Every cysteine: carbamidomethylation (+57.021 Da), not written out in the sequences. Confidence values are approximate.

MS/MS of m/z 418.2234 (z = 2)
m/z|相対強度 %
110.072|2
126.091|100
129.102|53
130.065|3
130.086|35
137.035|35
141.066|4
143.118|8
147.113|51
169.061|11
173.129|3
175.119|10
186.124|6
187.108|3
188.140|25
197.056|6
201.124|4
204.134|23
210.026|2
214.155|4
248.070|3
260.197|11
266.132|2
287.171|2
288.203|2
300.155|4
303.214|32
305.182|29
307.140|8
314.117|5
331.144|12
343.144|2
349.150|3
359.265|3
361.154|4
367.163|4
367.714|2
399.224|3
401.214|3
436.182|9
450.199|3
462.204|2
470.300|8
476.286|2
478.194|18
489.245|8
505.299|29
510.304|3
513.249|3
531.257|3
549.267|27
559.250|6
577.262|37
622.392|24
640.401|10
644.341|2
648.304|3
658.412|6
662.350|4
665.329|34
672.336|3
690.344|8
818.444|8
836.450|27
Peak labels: 147.113 is y1 +K | 204.134 is y2 +G | 305.182 is y3 +T | 505.299 is y5 +SL | 665.329 is y6 +C | 331.144 is b2 +(ac)-KC | 531.257 is b4 +SL | 266.132 is b4 2+ | 129.102 is y1-H2O | 130.086 is y1-NH3 | 186.124 is y2-H2O | 187.108 is y2-NH3 | 287.171 is y3-H2O | 201.124 is y4-NH3 2+ | 648.304 is y6-NH3 | 314.117 is b2-NH3 | 513.249 is b4-H2O | 143.118 is a1 | 343.144 is internal-CSL-H2O | 361.154 is internal-CSL | 462.204 is internal-CSLT
Shortlist:
#1 (ac)-KCSLTGK, moderate
#2 K(ac)CSLTGK, very low
The doubt is over which residue is modified.
Protein's organism: Gallus gallus
Precursor neutral mass: 834.432 Da

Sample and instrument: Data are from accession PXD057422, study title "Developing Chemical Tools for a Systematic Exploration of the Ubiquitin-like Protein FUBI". Organism: Homo sapiens. Sample details: strain: HEK293T; material: cell lysate pulldown; extract: neutravidin affinity pulldown. Peptides were generated by digestion with trypsin. Instrument for these spectra: Orbitrap Exploris 480. Fragments with a clear isotope pattern were recalculated as singly charged ions.